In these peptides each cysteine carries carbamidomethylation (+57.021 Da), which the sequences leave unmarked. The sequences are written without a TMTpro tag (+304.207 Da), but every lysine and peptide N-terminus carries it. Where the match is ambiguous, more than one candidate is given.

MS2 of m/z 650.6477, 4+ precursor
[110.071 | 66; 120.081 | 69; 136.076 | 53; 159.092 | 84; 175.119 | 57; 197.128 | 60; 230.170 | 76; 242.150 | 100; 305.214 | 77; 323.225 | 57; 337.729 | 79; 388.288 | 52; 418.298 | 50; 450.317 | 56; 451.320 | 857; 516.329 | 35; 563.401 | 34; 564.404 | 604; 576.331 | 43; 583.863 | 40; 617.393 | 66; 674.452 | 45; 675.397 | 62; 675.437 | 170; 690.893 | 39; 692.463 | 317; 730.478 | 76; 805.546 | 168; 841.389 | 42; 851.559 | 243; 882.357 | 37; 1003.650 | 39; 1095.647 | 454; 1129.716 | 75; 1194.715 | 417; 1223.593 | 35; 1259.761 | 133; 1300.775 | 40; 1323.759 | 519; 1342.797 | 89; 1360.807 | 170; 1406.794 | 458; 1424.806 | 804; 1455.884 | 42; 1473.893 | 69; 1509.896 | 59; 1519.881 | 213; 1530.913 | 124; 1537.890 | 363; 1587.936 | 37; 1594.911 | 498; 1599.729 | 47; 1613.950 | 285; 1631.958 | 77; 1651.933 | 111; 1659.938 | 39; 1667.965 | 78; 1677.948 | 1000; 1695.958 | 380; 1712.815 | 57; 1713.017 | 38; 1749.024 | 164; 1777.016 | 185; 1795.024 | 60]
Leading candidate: KNPM(ox)VETLGTVLQLK
Est. probability: 99%
PTMs: oxidation on M4
Formula: C98[13C]21H206N22[15N]6O32S
Monoisotopic mass: 2598.5600 Da
Precursor mass error: +0.6 ppm
Cleavages seen: 12 of 14
From protein: Tyrosine-protein phosphatase non-receptor type 11 (Ptpn11, P41499)
Residues: 199-213
Species: Rattus norvegicus
Fragment assignments: 242.150 (int. LQ), 305.214 (intact tag), 451.320 (y1), 564.404 (y2), 674.452 (y3-18), 675.437 (y3-17), 692.463 (y3), 805.546 (y4), 851.559 (b2), 1095.647 (b4), 1194.715 (b5), 1259.761 (b6-64), 1323.759 (b6), 1360.807 (b7-64), 1406.794 (b7-18), 1424.806 (b7), 1473.893 (b8-64), 1509.896 (a8), 1519.881 (b8-18), 1530.913 (b9-64), 1537.890 (b8), 1594.911 (b9), 1631.958 (b10-64), 1667.965 (a10), 1677.948 (b10-18), 1695.958 (b10), 1749.024 (y13), 1777.016 (b11-18), 1795.024 (b11)

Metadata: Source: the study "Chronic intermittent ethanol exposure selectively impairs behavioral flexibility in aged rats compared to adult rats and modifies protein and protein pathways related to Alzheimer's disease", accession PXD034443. The analysed material came from Rattus norvegicus. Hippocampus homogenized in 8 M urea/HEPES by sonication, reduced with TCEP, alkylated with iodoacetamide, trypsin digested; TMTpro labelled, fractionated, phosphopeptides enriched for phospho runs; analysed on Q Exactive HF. Recorded for this sample: material: hippocampus; time: young adult (8 weeks old at start); tmt mix: ethanol gavage and water gavage rats; fraction: 17. Proteins were digested with trypsin. Data were collected on Q Exactive HF.